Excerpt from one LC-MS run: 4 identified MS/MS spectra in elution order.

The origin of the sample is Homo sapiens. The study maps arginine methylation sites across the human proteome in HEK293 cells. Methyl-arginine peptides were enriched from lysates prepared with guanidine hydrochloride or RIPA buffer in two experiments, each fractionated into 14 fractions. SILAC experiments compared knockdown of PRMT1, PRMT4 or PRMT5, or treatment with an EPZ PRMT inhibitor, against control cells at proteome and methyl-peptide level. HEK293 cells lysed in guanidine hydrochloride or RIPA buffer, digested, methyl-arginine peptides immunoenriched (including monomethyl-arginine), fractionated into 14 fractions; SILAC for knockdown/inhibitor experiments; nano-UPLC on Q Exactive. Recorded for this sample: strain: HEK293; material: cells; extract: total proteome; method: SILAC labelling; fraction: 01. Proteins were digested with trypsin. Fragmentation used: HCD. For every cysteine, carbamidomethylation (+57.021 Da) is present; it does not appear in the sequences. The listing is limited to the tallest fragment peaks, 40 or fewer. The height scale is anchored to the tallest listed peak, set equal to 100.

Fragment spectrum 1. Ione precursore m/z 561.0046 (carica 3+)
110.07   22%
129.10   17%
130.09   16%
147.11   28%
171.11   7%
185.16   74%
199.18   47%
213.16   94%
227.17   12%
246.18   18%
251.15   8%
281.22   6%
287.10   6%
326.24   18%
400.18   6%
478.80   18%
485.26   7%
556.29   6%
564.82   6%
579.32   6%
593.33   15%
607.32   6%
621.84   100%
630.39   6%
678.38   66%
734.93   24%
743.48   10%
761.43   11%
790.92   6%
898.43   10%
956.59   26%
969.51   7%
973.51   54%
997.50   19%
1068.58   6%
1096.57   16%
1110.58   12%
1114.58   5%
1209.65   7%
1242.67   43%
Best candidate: VLIIGGGDGGVLREVVK [very strong, 99%]
Error: -0.9 ppm | Protein's organism: Homo sapiens
Fragment ions:
147.11  y1
246.18  y2
630.39  y5
743.48  y6
956.59  y9
478.80  y9 2+
564.82  y11 2+
593.33  y12 2+
1242.67  y13
621.84  y13 2+
678.38  y14 2+
734.93  y15 2+
213.16  b2
326.24  b3
129.10  y1-H2O
130.09  y1-NH3
185.16  a2
171.11  int(IG)
199.18  int(LI-CO)
227.17  int(LI)
287.10  int(GGGD)

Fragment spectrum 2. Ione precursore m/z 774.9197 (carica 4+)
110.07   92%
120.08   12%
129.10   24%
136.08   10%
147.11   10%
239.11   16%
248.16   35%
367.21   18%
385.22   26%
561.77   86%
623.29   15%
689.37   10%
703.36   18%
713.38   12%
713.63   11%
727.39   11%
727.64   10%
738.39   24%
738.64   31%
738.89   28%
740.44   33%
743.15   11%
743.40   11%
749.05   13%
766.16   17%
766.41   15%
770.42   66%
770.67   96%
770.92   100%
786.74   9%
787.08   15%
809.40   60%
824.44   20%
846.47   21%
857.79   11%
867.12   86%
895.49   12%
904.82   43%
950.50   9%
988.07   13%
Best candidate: FGRFDREVDIGIPDATGRLEILQIHTK [strong, 90%]
Error: -0.6 ppm | Protein's organism: Homo sapiens
Fragment ions:
147.11  y1
248.16  y2
385.22  y3
740.44  y13 2+
846.47  y15 2+
988.07  y18 2+
623.29  b5
561.77  b9 2+
703.36  b12 2+
809.40  b14 2+
749.05  b20 3+
786.74  b21 3+
824.44  b22 3+
867.12  b23 3+
904.82  b24 3+
950.50  b25 3+
129.10  y1-H2O
367.21  y3-H2O
770.42  precursor-H2O 4+
770.67  precursor-NH3 4+
239.11  int(HT)
110.07  imm(H)
120.08  imm(F)
770.92  precursor-NH3 4+ iso1
787.08  b21 3+ iso1

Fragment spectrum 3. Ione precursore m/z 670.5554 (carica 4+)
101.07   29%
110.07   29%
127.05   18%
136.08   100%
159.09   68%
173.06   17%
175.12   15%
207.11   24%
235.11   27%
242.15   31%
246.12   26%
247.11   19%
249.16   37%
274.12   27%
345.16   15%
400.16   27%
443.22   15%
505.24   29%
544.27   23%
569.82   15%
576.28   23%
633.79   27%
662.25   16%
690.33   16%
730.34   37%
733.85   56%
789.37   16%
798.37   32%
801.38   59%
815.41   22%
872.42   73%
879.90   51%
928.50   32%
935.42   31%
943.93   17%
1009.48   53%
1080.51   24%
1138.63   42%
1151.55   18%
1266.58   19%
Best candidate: GDSWAYIQYESLDAAHAAWTHMR [very strong, 99%]
Error: -1.8 ppm | Protein's organism: Homo sapiens
Fragment ions:
175.12  y1
443.22  y3
544.27  y4
730.34  y5
801.38  y6
872.42  y7
1009.48  y8
505.24  y8 2+
1080.51  y9
1151.55  y10
576.28  y10 2+
1266.58  y11
633.79  y11 2+
690.33  y12 2+
733.85  y13 2+
798.37  y14 2+
879.90  y15 2+
943.93  y16 2+
173.06  b2
789.37  y14-H2O 2+
935.42  y16-NH3 2+
662.25  b6-H2O
207.11  int(AY-CO)
235.11  int(AY)
242.15  int(IQ)
246.12  int(SW-CO)
274.12  int(SW)
345.16  int(SWA)
101.07  imm(Q)
110.07  imm(H)
136.08  imm(Y)
159.09  imm(W)

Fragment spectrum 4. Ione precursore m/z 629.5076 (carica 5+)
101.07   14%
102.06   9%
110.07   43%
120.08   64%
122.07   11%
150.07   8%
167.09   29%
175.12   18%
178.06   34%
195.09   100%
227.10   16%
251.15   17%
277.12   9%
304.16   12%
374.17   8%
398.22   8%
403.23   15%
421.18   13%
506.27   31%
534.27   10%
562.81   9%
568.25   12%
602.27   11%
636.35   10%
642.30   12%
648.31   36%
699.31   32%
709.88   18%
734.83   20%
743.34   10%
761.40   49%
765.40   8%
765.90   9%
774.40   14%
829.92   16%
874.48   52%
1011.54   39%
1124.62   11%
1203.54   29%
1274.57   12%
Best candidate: GHPEFSTNRQQDAQEFFLHLINMVER [very strong, 99%]
Error: -0.9 ppm | Protein's organism: Homo sapiens
Fragment ions:
175.12  y1
304.16  y2
403.23  y3
534.27  y4
648.31  y5
761.40  y6
874.48  y7
1011.54  y8
506.27  y8 2+
1124.62  y9
562.81  y9 2+
636.35  y10 2+
709.88  y11 2+
774.40  y12 2+
195.09  b2
421.18  b4
568.25  b5
699.31  b12 2+
734.83  b13 2+
765.40  y12-H2O 2+
829.92  y13-NH3 2+
167.09  a2
227.10  int(PE)
251.15  int(LH)
277.12  int(EF)
374.17  int(PEF)
398.22  int(FLH)
101.07  imm(Q)
102.06  imm(E)
110.07  imm(H)
120.08  imm(F)
765.90  y12-H2O 2+ iso1